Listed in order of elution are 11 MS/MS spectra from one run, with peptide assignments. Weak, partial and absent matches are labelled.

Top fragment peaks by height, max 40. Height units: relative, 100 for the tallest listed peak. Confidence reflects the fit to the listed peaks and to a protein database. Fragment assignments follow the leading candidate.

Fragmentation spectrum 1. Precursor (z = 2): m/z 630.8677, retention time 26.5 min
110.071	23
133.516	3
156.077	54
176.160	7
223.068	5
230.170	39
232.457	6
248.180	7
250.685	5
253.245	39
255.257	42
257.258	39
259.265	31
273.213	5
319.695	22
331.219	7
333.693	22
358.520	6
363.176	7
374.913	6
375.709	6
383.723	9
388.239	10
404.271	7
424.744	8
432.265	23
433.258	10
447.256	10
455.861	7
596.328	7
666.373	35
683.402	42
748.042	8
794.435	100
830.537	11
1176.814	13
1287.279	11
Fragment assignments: {"b5": 794.44, "y1": 156.08, "tag ion": 230.17, "b4": 666.37, "immonium H": 110.07, "b2": 432.27, "b4 2+": 333.69, "b6 2+": 447.26, "a2": 404.27, "internal-PHQ": 363.18, "b1": 331.22}
First choice: [TMT6plex]-TTPHQVLVH
Probability correct: 99%
Error: +1.5 ppm
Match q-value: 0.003
Order not shown by the fragments: P3-H4, L7-V8

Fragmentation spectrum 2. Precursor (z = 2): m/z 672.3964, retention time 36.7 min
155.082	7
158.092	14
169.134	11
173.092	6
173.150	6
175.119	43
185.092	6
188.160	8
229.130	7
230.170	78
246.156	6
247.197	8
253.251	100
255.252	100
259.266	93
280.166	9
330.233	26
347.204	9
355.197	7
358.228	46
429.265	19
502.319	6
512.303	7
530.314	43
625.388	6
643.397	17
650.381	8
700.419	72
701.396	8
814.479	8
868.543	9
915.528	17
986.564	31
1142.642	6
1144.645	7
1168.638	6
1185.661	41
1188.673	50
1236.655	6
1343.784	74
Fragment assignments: {"tag ion": 230.17, "prec": 1343.78, "b5": 700.42, "b1": 358.23, "b3": 530.31, "y1": 175.12, "y10": 986.56, "a1": 330.23, "b2": 429.27, "y9": 915.53, "b4": 643.40, "y1-NH3": 158.09, "y3": 347.20, "y7": 701.40, "y8": 814.48, "b3-H2O": 512.30, "y2-NH3": 229.13, "internal-GPVT": 355.20, "b4-H2O": 625.39, "a3": 502.32, "y2": 246.16}
First choice: [TMT6plex]-QATLGPVTTAR
Probability correct: 99%
Error: +0.8 ppm
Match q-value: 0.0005
Order not shown by the fragments: P6-T8

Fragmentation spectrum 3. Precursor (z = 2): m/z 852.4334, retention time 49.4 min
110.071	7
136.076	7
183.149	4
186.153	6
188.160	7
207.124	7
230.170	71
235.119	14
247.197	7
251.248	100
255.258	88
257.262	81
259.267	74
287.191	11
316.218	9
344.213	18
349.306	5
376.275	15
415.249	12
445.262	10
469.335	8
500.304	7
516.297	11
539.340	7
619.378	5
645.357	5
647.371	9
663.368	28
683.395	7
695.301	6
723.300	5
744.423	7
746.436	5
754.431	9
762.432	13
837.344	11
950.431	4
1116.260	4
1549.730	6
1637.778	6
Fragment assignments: {"tag ion": 230.17, "b1": 344.21, "y1": 376.28, "b5": 837.34, "b2": 445.26, "a1": 316.22, "y5": 754.43, "immonium Y": 136.08, "y4": 683.40, "y2": 539.34, "b4": 723.30, "b6": 950.43}
First choice: [+229.1629]-NTC[+45.9877]ENLAGSYK[+229.1629]
Probability correct: 90%

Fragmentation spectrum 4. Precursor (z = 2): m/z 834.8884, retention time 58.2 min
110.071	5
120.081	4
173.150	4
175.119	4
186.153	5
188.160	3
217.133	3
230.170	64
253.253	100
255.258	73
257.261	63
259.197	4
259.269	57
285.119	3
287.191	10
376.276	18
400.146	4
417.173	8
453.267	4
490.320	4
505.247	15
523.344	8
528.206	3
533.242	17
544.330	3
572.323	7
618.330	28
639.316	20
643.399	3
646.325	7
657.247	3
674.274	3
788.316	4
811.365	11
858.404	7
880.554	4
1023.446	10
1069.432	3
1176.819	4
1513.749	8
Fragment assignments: {"tag ion": 230.17, "a4": 618.33, "y3": 639.32, "y1": 376.28, "b3": 533.24, "a3": 505.25, "y5": 811.37, "y7": 1023.45, "b1": 287.19, "b6": 858.40, "b4": 646.33, "y2": 490.32, "a1": 259.20}
First choice: [+229.1629]-GPC[+45.9877]IPDGN[+0.9840]C[+45.9877]NK[+229.1629]
Probability correct: 85%
Other contenders: other 15%

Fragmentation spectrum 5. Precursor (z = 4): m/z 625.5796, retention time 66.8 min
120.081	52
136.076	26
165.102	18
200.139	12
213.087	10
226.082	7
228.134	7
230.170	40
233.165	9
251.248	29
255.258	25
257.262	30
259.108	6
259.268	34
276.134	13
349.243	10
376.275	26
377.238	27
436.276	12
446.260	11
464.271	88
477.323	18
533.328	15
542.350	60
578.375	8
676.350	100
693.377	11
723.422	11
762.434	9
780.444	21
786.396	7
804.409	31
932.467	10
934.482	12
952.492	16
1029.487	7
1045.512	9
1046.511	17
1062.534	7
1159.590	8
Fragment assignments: {"b4": 676.35, "b2": 464.27, "y3-H2O": 542.35, "immonium F": 120.08, "tag ion": 230.17, "b5": 804.41, "b1": 377.24, "y1": 376.28, "immonium Y": 136.08, "y5": 780.44, "y2": 477.32, "b7": 1046.51, "y7": 952.49, "a3": 533.33, "internal-FQ": 276.13, "internal-NL-CO": 200.14, "a2": 436.28, "y7-H2O": 934.48, "y4": 723.42, "b2-H2O": 446.26, "b6": 932.47, "a1": 349.24, "internal-PD": 213.09, "y5-H2O": 762.43, "b8": 1159.59, "b7-NH3": 1029.49, "internal-NL": 228.13, "y8-H2O": 1062.53, "b5-H2O": 786.40}
First choice: [TMT6plex]-FSPDQQNLIFQGDGYT[Dehydrated]TK[TMT6plex]
Probability correct: 65%
Other contenders: other 35%

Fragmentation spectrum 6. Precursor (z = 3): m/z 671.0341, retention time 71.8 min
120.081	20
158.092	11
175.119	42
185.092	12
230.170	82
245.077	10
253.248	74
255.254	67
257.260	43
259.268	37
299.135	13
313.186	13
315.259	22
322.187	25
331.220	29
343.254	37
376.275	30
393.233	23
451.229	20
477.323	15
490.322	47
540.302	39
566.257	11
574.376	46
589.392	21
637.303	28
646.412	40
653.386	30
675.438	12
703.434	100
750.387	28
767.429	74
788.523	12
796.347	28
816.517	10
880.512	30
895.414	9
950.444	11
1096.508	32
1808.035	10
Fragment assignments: {"b5": 703.43, "tag ion": 230.17, "b2": 490.32, "y1": 175.12, "b4": 646.41, "b1": 343.25, "y6": 796.35, "y2": 322.19, "a1": 315.26, "b3": 589.39, "y3": 451.23, "immonium F": 120.08, "internal-PSN": 299.14, "a5": 675.44, "a6": 788.52, "y1-NH3": 158.09, "y4": 566.26, "b6": 816.52, "y7": 895.41}
First choice: [TMT6plex]-IFVGGIPSNVTEDEFR picked at isotope +2
Probability correct: 90%
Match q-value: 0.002
Order not shown by the fragments: P7-N9, T11-E12

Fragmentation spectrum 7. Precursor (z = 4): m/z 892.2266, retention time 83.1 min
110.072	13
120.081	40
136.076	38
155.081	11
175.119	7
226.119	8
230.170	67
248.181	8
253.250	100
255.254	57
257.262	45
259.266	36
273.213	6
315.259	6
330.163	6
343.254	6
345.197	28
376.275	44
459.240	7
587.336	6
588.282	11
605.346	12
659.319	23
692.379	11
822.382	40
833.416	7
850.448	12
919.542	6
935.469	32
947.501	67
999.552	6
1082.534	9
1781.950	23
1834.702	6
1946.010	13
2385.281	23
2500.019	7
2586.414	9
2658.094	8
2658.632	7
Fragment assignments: {"y7": 947.50, "tag ion": 230.17, "y1": 376.28, "b5": 822.38, "immonium F": 120.08, "immonium Y": 136.08, "b6": 935.47, "b1": 345.20, "b11": 1781.95, "b4": 659.32, "b16": 2385.28, "y6": 850.45, "y3": 605.35, "y4": 692.38, "internal-PG": 155.08, "b3": 588.28, "b7": 1082.53, "internal-APG": 226.12, "y6-NH3": 833.42, "b2": 459.24, "y3-H2O": 587.34}
First choice: [TMT6plex]-N[Deamidated]NEAYLFINDK[TMT6plex]YVLLDYAPGTSNDK[TMT6plex]
Probability correct: 98%
Error: +4.9 ppm
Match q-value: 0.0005
Order not shown by the fragments: I8-K11, Y12-D16, Y17-A18, G20-T21, N23-D24

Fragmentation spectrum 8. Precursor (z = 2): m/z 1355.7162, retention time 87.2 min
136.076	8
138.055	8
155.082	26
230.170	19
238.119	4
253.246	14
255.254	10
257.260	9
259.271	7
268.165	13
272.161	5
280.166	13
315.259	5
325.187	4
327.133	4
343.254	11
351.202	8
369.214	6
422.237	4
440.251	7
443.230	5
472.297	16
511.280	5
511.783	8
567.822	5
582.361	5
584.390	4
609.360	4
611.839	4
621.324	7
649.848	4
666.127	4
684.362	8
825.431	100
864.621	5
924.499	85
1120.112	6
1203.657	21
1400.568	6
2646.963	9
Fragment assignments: {"b5": 825.43, "b6": 924.50, "internal-PG": 155.08, "b9-H2O": 1203.66, "tag ion": 230.17, "b2": 472.30, "internal-PGL": 268.17, "b1": 343.25, "immonium Y": 136.08, "internal-PGLTA": 440.25, "y6": 621.32, "internal-LGTP": 369.21, "a1": 315.26, "internal-TGI": 272.16, "internal-YY": 327.13, "b3": 609.36}
First choice: [TMT6plex]-IEHTDVPLSYYTGILGTPGLTAY
Probability correct: 90%
Error: +2.7 ppm
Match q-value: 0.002
Order not shown by the fragments: T4-D5, P7-T17, P18-Y23

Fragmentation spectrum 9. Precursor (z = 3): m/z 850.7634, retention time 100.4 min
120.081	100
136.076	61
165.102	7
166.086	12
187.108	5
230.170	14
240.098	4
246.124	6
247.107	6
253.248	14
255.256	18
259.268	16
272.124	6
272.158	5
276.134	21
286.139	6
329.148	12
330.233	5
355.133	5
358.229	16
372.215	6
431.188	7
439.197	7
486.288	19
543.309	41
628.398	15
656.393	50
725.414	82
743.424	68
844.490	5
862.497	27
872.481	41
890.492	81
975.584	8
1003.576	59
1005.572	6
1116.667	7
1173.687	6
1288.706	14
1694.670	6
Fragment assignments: {"immonium F": 120.08, "b5-H2O": 725.41, "b6": 890.49, "b5": 743.42, "immonium Y": 136.08, "b7": 1003.58, "b4": 656.39, "b3": 543.31, "b6-H2O": 872.48, "a6": 862.50, "internal-FQ": 276.13, "b2": 486.29, "b1": 358.23, "a4": 628.40, "b10": 1288.71, "tag ion": 230.17, "y2": 329.15, "y1": 166.09, "a7": 975.58, "b8": 1116.67, "y3-H2O": 439.20, "internal-GDV": 272.12, "b9": 1173.69, "internal-IGD": 286.14, "a1": 330.23}
First choice: [TMT6plex]-QQGISFLIGDVESSQGAFQYF
Probability correct: 99%
Error: +1.7 ppm
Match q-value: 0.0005
Order not shown by the fragments: V11-Q19

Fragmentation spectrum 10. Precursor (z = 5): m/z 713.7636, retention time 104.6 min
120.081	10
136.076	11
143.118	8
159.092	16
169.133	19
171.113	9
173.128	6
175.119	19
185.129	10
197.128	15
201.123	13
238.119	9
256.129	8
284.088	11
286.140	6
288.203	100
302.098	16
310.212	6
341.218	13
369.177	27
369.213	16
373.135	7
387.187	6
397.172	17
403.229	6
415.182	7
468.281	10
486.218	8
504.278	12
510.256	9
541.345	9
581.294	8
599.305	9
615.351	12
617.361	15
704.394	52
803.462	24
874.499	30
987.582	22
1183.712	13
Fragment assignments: {"y2": 288.20, "y6": 704.39, "y8": 874.50, "y7": 803.46, "y9": 987.58, "internal-VP-CO": 169.13, "y1": 175.12, "b4-H2O": 397.17, "immonium W": 159.09, "b3": 302.10, "internal-AVPT": 369.21, "y5": 617.36, "internal-VP": 197.13, "y11": 1183.71, "internal-SL": 201.12, "internal-PTGIVF": 615.35, "y4": 504.28, "immonium Y": 136.08, "b3-H2O": 284.09, "internal-IA": 185.13, "internal-PTGIV": 468.28, "immonium F": 120.08, "internal-AV": 171.11, "b5-H2O": 510.26, "internal-PTG-H2O": 238.12, "b6": 599.31, "b6-H2O": 581.29, "internal-PTG": 256.13, "internal-AV-CO": 143.12, "b4": 415.18, "y3": 403.23, "internal-SL-CO": 173.13, "internal-GDI": 286.14, "a4": 387.19, "internal-PVI": 310.21}
First choice: EGDIIAVPTGIVFWM[Oxidation]YNDQDTPVIAVSLTDIR
Probability correct: 55%
Other contenders: EGDIIAVPTGIVFW[Oxidation]MYNDQDTPVIAVSLTDIR 15%; EGDIIAVP[Oxidation]TGIVFWMYNDQDTPVIAVSLTDIR 15%
The peaks do not settle the modification site.

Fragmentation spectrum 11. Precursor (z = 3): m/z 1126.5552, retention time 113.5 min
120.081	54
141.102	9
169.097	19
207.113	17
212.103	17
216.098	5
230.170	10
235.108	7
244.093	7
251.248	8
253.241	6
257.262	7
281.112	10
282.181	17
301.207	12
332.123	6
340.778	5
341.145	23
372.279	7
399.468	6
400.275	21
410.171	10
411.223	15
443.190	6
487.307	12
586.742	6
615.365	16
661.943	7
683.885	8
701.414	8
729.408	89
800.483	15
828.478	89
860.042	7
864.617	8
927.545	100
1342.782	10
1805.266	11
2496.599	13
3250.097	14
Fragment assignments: {"b7": 927.55, "b6": 828.48, "b5": 729.41, "immonium F": 120.08, "internal-PNE": 341.15, "b2": 400.28, "internal-PA": 169.10, "internal-PN": 212.10, "internal-PAL": 282.18, "internal-SF-CO": 207.11, "b4": 615.37, "internal-PALE": 411.22, "a6": 800.48, "b3": 487.31, "b1": 301.21, "internal-FFD": 410.17, "tag ion": 230.17, "y2": 281.11, "internal-PA-CO": 141.10, "a5": 701.41, "internal-NE": 244.09, "internal-SF": 235.11, "a2": 372.28, "internal-SQ": 216.10}
First choice: [TMT6plex]-AVSQNVVPALESVFFDLNFTPNEFDSFD
Probability correct: 90%
Error: +2.8 ppm
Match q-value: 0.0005
Order not shown by the fragments: P8-S26, F27-D28

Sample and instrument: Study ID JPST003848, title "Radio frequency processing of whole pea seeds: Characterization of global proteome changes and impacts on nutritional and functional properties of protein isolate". The origin of the sample is Lathyrus oleraceus subsp. oleraceus. The sample: material: seed protein isolate. The digesting enzyme was trypsin. Analysis was carried out on Q Exactive.